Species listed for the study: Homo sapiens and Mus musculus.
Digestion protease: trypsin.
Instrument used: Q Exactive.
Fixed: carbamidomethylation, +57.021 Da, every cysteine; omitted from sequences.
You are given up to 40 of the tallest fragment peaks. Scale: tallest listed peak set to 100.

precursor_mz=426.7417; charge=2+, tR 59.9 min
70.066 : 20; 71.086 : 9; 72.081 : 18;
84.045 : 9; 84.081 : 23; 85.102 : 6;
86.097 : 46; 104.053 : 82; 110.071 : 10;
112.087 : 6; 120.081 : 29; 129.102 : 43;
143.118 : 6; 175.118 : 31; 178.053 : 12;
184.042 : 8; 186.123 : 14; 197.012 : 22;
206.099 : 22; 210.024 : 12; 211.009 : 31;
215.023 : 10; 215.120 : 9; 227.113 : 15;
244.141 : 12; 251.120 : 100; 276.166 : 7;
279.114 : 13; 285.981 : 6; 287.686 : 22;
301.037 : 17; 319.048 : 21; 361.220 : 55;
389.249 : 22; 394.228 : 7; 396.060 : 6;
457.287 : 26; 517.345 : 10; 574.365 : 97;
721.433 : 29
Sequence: MFGKLTR (confident)
Modifications: none
Elemental formula: C38H65N11O9S
Theoretical neutral mass: 851.4687 Da
Matched intensity: 62%
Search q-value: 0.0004
Neutral mass: 851.469 Da
Stretches of unproven order: none
Peak identities: {"y(1)": 175.118, "y(2)": 276.166, "y(3)": 389.249, "y(4)": 517.345, "y(5)": 574.365, "y(5)^2+": 287.686, "y(6)": 721.433, "y(6)^2+": 361.220, "b(2)": 279.114, "a(2)": 251.120, "internal-GK": 186.123, "Imm-K-NH3": 84.081, "Imm-L/I": 86.097, "Imm-M": 104.053, "Imm-R-NH3": 112.087, "Imm-F": 120.081}